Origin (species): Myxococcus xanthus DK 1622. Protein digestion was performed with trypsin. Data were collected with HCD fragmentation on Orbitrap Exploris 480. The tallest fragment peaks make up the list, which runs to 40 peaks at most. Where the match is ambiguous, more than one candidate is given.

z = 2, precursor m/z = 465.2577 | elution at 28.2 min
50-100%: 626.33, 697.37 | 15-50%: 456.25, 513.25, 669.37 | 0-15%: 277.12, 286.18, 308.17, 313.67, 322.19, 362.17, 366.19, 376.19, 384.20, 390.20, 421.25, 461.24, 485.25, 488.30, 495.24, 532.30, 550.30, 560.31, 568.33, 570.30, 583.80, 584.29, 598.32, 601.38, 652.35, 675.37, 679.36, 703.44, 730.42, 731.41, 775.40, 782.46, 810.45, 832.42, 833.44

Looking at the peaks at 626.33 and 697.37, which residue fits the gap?
The two peaks differ by 71.04; this matches alanine (A), residue mass 71.04.

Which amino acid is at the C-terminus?
Threonine, symbol T.

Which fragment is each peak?
277.12: FE internal
286.18: y3-H2O
313.67: b5++
366.19: b3-H2O
376.19: VFE internal
384.20: b3
390.20: FEL internal
456.25: p-H2O++
461.24: FELA internal
485.25: a4
495.24: b4-H2O
513.25: b4
626.33: b5
669.37: a6
675.37: y6-H2O
679.36: b6-H2O
697.37: b6
782.46: a7
810.45: b7

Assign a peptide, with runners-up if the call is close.
1) HVFELALT, 0.95

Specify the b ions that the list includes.
b3, b4, b5, b6 and b7.